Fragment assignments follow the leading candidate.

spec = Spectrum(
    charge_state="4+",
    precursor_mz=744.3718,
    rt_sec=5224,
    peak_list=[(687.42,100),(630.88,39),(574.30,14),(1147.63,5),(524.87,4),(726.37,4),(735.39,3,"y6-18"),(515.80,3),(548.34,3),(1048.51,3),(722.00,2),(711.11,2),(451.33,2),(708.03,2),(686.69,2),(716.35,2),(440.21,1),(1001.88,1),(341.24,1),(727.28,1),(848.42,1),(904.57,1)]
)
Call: (tmtpro)-EAQLNLQSLLQEEYEEQYSEAR, 60%

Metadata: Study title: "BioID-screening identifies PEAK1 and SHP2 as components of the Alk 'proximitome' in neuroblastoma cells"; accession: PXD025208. The sample was taken from Homo sapiens. Conditions of this sample: strain: neuroblastoma cell line expressing inducible ALK-BirA*; material: cells; extract: streptavidin pull-down of biotinylated proteins. Enzymatic digestion was performed using trypsin. Precursors were fragmented using CID; instrument: Orbitrap Fusion Lumos. Expect fragment mass errors of up to 0.5 m/z.